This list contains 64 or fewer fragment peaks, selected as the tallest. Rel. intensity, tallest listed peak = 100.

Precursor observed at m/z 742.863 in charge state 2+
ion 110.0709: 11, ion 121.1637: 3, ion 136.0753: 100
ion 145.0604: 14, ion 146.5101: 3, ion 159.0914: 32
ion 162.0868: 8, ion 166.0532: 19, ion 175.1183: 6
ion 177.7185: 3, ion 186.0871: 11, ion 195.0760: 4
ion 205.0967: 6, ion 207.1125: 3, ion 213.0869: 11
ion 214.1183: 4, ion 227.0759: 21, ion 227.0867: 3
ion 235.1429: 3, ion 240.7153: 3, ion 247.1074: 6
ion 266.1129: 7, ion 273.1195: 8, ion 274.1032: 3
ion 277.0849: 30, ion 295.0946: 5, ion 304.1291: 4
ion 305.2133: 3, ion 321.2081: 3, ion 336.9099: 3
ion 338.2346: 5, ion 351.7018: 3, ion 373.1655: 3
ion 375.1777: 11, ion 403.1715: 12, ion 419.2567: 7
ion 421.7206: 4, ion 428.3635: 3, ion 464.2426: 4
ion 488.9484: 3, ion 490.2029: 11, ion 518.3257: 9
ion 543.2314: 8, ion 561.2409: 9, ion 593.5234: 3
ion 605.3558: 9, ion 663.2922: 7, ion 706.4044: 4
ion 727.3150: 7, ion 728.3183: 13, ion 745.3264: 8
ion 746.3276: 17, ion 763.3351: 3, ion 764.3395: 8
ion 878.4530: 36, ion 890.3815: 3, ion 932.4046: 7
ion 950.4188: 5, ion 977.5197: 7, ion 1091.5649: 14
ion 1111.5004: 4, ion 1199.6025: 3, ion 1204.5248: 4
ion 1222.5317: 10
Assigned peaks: 166.0532 [y1+], 274.1032 [TGD internal], 277.0849 [y2-H2O+], 295.0946 [y2+], 305.2133 [intact tag], 419.2567 [b1+], 518.3257 [b2+], 605.3558 [b3+], 706.4044 [b4+], 878.4530 [b6+], 977.5197 [b7+], 1091.5649 [b8+]
Top candidate: (+304.21)-NVSTGDVNVEM(+15.99)
P(correct): 99%
Chemical formula: C54[13C]7H102N14[15N]2O24S; Theoretical neutral mass: 1483.7149 Da; Matched intensity: 24%; Precursor neutral mass: 1483.711 Da; Peptide ends: one end was not made by the enzyme; Order taken from the database: G5-D6

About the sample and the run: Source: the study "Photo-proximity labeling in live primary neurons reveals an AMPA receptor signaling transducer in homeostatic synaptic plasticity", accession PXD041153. The sample was sourced from Rattus norvegicus. Recorded for this sample: material: primary neurons. Digestion was done with trypsin. Measured on Orbitrap Exploris 480. Peaks come from MaxQuant's processed lists, in which most multiply charged fragments are given as 1+.